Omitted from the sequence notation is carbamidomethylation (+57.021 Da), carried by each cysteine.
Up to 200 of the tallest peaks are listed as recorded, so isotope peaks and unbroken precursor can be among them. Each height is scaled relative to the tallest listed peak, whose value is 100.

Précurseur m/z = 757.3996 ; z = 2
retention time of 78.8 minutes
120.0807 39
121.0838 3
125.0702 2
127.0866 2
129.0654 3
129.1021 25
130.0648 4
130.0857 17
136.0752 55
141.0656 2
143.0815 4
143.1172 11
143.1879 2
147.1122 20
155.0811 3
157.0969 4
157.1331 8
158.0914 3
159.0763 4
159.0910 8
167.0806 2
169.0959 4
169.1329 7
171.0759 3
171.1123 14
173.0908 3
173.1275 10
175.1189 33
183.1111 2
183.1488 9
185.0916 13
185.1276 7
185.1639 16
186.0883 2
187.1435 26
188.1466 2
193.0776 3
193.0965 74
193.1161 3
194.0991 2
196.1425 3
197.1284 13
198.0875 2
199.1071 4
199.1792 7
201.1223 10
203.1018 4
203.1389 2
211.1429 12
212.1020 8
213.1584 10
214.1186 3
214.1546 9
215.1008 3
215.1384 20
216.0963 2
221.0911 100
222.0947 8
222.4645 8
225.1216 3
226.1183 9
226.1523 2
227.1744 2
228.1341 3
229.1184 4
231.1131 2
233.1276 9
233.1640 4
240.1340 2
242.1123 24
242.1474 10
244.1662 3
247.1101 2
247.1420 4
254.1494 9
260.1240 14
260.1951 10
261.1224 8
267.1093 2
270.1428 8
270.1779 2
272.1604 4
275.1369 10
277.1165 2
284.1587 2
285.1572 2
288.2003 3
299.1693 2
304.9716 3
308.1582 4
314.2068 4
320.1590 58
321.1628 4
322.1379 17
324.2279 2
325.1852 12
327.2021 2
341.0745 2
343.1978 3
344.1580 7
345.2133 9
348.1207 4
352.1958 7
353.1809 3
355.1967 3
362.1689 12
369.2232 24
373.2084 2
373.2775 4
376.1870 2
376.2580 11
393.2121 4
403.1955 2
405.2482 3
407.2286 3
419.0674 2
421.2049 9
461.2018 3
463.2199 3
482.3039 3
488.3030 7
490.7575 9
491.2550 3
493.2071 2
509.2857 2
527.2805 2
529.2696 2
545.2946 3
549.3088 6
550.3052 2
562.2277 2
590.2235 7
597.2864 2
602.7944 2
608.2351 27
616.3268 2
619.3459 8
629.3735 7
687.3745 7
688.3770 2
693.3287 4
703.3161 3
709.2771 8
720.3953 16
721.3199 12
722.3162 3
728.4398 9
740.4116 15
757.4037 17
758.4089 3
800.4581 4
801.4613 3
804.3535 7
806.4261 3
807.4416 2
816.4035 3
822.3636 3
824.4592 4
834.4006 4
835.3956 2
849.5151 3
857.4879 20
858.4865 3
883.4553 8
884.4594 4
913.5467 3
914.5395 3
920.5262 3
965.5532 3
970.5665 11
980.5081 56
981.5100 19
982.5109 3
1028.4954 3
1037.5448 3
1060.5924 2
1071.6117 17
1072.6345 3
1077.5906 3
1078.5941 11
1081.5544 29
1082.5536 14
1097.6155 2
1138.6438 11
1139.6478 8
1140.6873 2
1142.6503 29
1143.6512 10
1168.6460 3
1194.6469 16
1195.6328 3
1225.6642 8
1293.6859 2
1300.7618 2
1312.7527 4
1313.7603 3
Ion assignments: 147.1122 (y1+ +K), 260.1951 (y2+ +L), 373.2775 (y3+ +L), 488.3030 (y4+ +D), 619.3459 (y5+ +M), 720.3953 (y6+ +T), 883.4553 (y7+ +Y), 980.5081 (y8+ +P), 490.7575 (y8++), 1081.5544 (y9+ +T), 1194.6469 (y10+ +I), 221.0911 (b2+ +GY), 320.1590 (b3+ +V), 129.1021 (y1-H2O+), 130.0857 (y1-NH3+), 193.0965 (a2+), 757.4037 (precursor++), 314.2068 (int. VIT), 344.1580 (int. TPY-H2O), 348.1207 (int. TMD), 362.1689 (int. TPY), 461.2018 (int. TMDL), 463.2199 (int. TPYT), 493.2071 (int. PYTM), 608.2351 (int. PYTMD), 721.3199 (int. PYTMDL), 136.0752 (imm Y), 194.0991 (a2+ 13C), 222.0947 (b2+ 13C), 321.1628 (b3+ 13C), 491.2550 (y8++ 13C), 884.4594 (y7+ 13C), 981.5100 (y8+ 13C), 982.5109 (y8+ 13C2), 1082.5536 (y9+ 13C)
Proposed peptide: GYVITPYTMDLLK
ID confidence: near certain, 99%
Mods: none | Theoretical neutral mass: 1512.7898 Da | Cleavages seen: 11 of 12 | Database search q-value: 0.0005 | Protein: Glutamine--tRNA ligase (Qars1, Q8BML9) | Residues: 242-254 | Measured neutral mass: 1512.785 Da | Cleavage: one end was not made by the enzyme | Order not shown by the fragments: G1-Y2

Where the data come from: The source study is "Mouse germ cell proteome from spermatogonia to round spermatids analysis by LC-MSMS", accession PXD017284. The analysed material came from Mus musculus. The sample: material: male germ cells; fraction: fraction 5. Proteolytic enzyme: trypsin. Spectra were recorded on Q Exactive HF using HCD fragmentation.